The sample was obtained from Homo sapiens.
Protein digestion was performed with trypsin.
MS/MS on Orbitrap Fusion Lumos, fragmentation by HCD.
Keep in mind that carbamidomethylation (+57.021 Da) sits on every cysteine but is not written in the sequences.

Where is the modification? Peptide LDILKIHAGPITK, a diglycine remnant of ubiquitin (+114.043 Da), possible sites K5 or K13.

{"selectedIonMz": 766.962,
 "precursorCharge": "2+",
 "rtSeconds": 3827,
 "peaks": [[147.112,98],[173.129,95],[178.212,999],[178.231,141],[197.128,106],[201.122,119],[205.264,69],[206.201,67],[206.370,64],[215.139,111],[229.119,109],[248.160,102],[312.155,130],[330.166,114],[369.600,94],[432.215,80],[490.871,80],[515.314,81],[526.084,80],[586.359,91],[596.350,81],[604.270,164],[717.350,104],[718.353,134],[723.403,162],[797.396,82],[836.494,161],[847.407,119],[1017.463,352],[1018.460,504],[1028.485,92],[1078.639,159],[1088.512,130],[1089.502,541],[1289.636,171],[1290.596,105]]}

Modification at K5 explains y(2) at 248.160, y(7) at 723.403 and y(8) at 836.494; modification at K13 does not. K5 bears the modification, and the peptide is LDILK(+114.04)IHAGPITK.

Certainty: 99%
Fragment matches:
- 147.112: y(1)
- 201.122: a(2)
- 229.119: b(2)
- 248.160: y(2)
- 515.314: y(5)
- 586.359: y(6)
- 723.403: y(7)
- 836.494: y(8)
- 1078.639: y(9)
Likely also present: ELSLAGNELGDEGAR, charge 2, m/z 765.87; its peaks: b(3) 330.166, y(4) 432.215, y(6) 604.270, y(7) 717.350